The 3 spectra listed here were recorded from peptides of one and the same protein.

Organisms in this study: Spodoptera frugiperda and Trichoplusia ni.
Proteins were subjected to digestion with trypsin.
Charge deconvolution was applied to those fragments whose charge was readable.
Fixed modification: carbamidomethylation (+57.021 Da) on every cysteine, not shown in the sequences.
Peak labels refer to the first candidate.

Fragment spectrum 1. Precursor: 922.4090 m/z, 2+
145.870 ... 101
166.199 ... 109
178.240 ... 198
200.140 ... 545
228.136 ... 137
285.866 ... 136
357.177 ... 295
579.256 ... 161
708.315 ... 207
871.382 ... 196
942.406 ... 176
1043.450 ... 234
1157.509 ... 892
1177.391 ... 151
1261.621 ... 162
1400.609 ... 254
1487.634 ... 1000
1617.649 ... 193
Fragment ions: 708.315 (y6), 871.382 (y7 +Y), 942.406 (y8 +A), 1043.450 (y9 +T), 1157.509 (y10 +N), 579.256 (y10^2+), 1400.609 (y12 +GW), 1487.634 (y13 +S), 228.136 (b2 +NL), 357.177 (b3 +E), 200.140 (a2)
Plausible peptides:
* NLESGWNTAYETSTDR (99%)

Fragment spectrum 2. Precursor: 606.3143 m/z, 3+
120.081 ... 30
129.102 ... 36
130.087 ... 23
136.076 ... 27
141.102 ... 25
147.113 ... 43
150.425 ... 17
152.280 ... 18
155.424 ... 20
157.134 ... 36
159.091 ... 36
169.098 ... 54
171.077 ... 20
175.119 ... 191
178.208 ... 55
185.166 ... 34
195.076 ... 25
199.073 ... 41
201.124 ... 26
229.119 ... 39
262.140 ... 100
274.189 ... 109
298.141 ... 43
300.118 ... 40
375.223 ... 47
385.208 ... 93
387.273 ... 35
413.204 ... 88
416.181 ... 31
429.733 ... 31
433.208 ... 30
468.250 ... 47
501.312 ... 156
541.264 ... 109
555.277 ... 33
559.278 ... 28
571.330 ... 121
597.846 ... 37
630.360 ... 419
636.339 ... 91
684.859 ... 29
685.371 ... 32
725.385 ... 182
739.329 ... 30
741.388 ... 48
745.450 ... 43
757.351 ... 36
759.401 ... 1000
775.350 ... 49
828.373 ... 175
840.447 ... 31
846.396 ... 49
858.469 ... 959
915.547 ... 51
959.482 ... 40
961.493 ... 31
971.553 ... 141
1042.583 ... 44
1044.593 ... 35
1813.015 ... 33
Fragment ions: 175.119 (y1 +R), 274.189 (y2 +V), 387.273 (y3 +I), 501.312 (y4 +N), 630.360 (y5 +E), 759.401 (y6 +E), 858.469 (y7 +V), 429.733 (y7^2+), 971.553 (y8 +I), 1042.583 (y9 +A), 559.278 (b5), 775.350 (b7 +SE), 846.396 (b8 +A), 959.482 (b9 +I), 741.388 (y6-18), 840.447 (y7-18), 684.859 (y12-18^2+), 199.073 (b2-18), 300.118 (b3-18), 413.204 (b4-18), 541.264 (b5-18), 828.373 (b8-18), 201.124 (int VE-28), 229.119 (int VE), 416.181 (int QSEA)
Plausible peptides:
* ESTIQSEAIVEENIVR (99%)

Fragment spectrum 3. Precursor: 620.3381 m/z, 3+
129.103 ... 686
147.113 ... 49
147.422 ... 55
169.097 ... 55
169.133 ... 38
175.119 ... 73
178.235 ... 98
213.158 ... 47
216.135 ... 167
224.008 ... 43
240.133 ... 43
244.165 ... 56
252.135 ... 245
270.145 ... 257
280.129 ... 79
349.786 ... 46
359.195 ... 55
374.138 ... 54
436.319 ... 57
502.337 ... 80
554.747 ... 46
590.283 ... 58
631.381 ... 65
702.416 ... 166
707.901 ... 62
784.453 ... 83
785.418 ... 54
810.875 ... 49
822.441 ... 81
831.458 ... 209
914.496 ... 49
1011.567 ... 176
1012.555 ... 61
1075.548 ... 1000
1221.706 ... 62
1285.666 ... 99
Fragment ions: 175.119 (y1 +R), 502.337 (y4 +TII), 631.381 (y5 +E), 702.416 (y6 +A), 831.458 (y7 +E), 1075.548 (y9 +PM[+15.9949]), 822.441 (y14^2+), 216.135 (b2 +SK), 784.453 (b7), 914.496 (y8-64), 359.195 (int KTE), 374.138 (int PM[+15.9949]E)
Plausible peptides:
* SKTEKPIPM[+15.9949]EAETIIR (99%)

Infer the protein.
Nesprin-1-like isoform X1 (LOC113497210, A0A7E5VVT2, Trichoplusia ni).